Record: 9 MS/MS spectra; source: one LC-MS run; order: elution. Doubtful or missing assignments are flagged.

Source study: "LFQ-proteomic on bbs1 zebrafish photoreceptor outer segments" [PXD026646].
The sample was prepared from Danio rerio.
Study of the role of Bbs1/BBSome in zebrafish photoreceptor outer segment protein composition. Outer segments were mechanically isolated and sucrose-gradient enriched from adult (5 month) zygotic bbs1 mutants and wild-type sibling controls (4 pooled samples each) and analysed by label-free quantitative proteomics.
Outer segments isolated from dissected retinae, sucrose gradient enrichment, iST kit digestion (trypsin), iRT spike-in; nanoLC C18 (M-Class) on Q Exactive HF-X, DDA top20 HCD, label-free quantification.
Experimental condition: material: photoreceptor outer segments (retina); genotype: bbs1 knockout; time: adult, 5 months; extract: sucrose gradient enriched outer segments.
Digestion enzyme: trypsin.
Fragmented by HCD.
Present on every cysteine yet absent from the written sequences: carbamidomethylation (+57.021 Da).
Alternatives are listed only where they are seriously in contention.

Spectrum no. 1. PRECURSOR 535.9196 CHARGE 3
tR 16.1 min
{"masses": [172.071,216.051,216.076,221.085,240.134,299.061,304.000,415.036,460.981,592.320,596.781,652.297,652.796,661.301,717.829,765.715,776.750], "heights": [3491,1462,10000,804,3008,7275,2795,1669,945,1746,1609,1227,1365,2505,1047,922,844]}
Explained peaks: 592.320: y5, 596.781: y10(2+), 661.301: y11(2+), 172.071: b2, 652.297: y11-H2O(2+), 652.796: y11-H2O(2+) isotope
Proposed sequence: GNIETNHTM[Oxidation]PPNHK
Posterior probability: 90%
Chemical formula: C66H104N22O23S
Bonds covered: 4 of 13

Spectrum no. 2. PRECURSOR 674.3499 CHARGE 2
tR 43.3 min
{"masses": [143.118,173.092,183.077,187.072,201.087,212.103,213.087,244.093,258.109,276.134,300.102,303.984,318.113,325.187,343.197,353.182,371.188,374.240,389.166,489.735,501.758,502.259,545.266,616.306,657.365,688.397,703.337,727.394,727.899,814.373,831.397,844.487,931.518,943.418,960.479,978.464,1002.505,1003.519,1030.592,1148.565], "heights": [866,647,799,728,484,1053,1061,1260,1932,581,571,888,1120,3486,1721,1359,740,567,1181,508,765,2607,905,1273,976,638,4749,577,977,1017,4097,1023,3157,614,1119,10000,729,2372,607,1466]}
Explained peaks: 374.240: y3, 688.397: y6, 844.487: y8, 931.518: y9, 1030.592: y10, 187.072: b2, 318.113: b3, 300.102: b3-H2O
Proposed sequence: EGMVSGVNTVVQK
Posterior probability: 90%
Chemical formula: C56H98N16O20S
Bonds covered: 6 of 12

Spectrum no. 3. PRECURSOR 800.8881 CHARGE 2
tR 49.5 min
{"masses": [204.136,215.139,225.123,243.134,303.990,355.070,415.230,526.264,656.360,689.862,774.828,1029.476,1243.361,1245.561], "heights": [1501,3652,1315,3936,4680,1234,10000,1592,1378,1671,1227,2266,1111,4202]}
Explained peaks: 204.136: y2, 415.230: y4, 656.360: y6, 1029.476: y9, 1245.561: y11, 243.134: b2, 526.264: y5-NH3, 225.123: b2-H2O, 215.139: a2
Proposed sequence: ELLSEEDEIQPNGK
Posterior probability: 90%
Chemical formula: C67H109N17O28
Bonds covered: 6 of 13

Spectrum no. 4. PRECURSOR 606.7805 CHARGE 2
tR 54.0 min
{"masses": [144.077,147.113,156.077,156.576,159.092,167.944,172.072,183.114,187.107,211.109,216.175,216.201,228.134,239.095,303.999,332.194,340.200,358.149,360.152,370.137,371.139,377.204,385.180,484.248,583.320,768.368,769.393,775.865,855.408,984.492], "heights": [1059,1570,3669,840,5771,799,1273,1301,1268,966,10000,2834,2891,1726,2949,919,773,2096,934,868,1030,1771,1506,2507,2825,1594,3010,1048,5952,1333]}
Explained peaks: 147.113: y1, 377.204: y3, 768.368: y6, 855.408: y7, 172.072: b2, 358.149: b3, 144.077: a2, 159.092: imm. W
Proposed sequence: NGWSYDITEK
Posterior probability: 99%
Chemical formula: C54H77N13O19
Bonds covered: 5 of 9

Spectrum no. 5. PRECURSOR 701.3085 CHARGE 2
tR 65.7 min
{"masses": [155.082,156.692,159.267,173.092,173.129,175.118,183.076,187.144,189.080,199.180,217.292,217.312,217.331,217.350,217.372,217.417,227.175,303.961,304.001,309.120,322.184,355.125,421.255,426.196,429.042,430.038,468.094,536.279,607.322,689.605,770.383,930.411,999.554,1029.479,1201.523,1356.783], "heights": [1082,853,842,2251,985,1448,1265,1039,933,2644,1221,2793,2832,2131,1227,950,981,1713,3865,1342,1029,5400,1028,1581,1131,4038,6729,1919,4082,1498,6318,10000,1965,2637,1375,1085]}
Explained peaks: 175.118: y1, 322.184: y2, 421.255: y3, 536.279: y4, 607.322: y5, 770.383: y6, 930.411: y7, 1029.479: y8, 1201.523: y10, 183.076: b2-H2O, 355.125: b4-H2O, 173.092: a2
Proposed sequence: EAGDVCYADVFR
Posterior probability: 99%
Chemical formula: C60H88N16O21S
Bonds covered: 9 of 11

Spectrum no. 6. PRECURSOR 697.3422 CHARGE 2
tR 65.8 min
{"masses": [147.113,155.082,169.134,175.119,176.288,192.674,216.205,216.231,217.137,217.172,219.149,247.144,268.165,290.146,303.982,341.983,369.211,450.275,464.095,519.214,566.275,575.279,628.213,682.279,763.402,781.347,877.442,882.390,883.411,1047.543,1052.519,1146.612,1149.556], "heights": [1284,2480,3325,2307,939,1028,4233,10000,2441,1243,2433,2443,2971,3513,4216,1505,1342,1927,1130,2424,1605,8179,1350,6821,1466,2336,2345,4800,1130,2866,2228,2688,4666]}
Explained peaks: 175.119: y1, 290.146: y2, 519.214: y5, 682.279: y6, 781.347: y7, 882.390: y8, 1149.556: y11, 575.279: y11(2+), 566.275: y11-H2O(2+), 217.137: a2, 155.082: int. PG, 268.165: int. PGL, 369.211: int. PGLT
Proposed sequence: LMPGLTVYGGDDR
Posterior probability: 99%
Chemical formula: C60H96N16O20S
Bonds covered: 7 of 12

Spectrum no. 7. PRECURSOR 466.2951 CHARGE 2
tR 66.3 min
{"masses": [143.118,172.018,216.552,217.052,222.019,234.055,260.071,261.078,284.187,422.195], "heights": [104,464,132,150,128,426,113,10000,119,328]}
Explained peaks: 143.118: a2
Proposed sequence: GLSITLVTK
Posterior probability: 60%

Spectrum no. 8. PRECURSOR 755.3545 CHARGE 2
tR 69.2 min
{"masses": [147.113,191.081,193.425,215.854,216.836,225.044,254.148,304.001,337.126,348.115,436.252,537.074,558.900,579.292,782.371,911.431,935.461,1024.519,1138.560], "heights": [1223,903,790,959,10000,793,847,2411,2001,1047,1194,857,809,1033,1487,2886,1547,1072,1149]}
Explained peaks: 147.113: y1, 436.252: y4, 782.371: y7, 911.431: y8, 1024.519: y9, 1138.560: y10
Proposed sequence: GGAGENLENTMAAFK
Posterior probability: 90%
Chemical formula: C63H100N18O23S
Bonds covered: 6 of 14

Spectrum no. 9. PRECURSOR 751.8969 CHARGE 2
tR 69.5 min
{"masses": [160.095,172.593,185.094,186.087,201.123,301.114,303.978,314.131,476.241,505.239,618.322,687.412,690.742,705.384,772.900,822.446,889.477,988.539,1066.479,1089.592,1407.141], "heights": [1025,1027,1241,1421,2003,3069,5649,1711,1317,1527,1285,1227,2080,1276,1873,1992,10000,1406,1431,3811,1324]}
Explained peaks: 889.477: y8, 988.539: y9, 1089.592: y10, 186.087: b2, 301.114: b3, 201.123: int. TV
Proposed sequence: GQDITVPSPVSQFK
Posterior probability: 90%
Chemical formula: C67H107N17O22
Bonds covered: 5 of 13